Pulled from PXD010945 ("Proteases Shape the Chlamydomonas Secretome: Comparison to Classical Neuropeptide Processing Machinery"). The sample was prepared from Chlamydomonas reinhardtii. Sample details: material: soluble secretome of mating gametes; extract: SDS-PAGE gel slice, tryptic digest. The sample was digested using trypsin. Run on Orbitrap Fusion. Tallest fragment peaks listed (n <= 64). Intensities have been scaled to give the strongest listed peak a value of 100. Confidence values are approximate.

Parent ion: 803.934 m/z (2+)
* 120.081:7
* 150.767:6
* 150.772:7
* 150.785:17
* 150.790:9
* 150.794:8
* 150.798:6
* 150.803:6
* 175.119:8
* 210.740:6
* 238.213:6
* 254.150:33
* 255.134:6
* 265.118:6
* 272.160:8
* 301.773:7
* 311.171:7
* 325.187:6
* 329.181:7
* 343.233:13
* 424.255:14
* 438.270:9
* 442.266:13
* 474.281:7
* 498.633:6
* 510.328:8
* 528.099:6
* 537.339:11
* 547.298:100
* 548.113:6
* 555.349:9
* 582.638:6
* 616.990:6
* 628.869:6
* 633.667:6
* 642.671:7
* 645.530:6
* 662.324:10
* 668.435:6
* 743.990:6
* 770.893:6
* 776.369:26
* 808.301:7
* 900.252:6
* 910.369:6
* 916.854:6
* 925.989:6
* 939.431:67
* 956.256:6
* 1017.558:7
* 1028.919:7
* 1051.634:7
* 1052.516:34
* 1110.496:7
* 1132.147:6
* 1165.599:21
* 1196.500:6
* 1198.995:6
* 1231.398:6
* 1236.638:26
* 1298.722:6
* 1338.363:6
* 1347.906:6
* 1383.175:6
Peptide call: LSAVALLYNDPQFR
Match confidence: 0.99
Other candidates: none close
Modified residues: none
Matched intensity: 56%
From protein: Hydroxyproline-rich glycoprotein (CHLRE_02g089450v5, A0A2K3E152)
Protein positions: 147-160
Neutral mass: 1605.853 Da
Residues whose order the peaks leave open: L1-A3, P11-F13
Assigned peaks:
547.298	y4
939.431	y7
1052.516	y8
254.150	b3-H2O
776.369	y6
1236.638	y10
1165.599	y9
424.255	b5-H2O
442.266	b5
537.339	b6-H2O
662.324	y5
555.349	b6
175.119	y1
272.160	b3
329.181	internal SAVA
120.081	imm. F
668.435	b7